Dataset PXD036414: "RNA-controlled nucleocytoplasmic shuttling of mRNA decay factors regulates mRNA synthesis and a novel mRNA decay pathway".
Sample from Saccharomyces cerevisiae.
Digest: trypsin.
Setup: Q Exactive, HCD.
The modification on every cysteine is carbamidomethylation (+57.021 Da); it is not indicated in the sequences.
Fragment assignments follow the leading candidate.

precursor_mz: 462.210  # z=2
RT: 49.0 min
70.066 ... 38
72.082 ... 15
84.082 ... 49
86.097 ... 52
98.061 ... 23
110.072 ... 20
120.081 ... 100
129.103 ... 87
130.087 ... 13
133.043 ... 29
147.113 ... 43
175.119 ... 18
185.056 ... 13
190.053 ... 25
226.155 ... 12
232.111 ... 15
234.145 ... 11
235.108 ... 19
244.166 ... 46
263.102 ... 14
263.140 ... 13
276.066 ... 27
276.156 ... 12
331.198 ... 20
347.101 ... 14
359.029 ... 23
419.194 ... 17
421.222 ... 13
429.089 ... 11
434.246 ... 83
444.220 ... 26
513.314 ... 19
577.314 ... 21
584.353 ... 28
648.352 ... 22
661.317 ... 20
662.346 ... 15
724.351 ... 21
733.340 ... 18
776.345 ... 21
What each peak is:
- y1 +K, 147.113
- y2 +S, 234.145
- y3 +P, 331.198
- y6 +DTN, 661.317
- y7 +D, 776.345
- b2 +FD, 263.102
- y1-H2O, 129.103
- y1-NH3, 130.087
- a2, 235.108
- P immonium, 70.066
- K-NH3 immonium, 84.082
- F immonium, 120.081
ID: FDDTNPSK (moderate, 80%)
Precursor neutral mass: 922.405 Da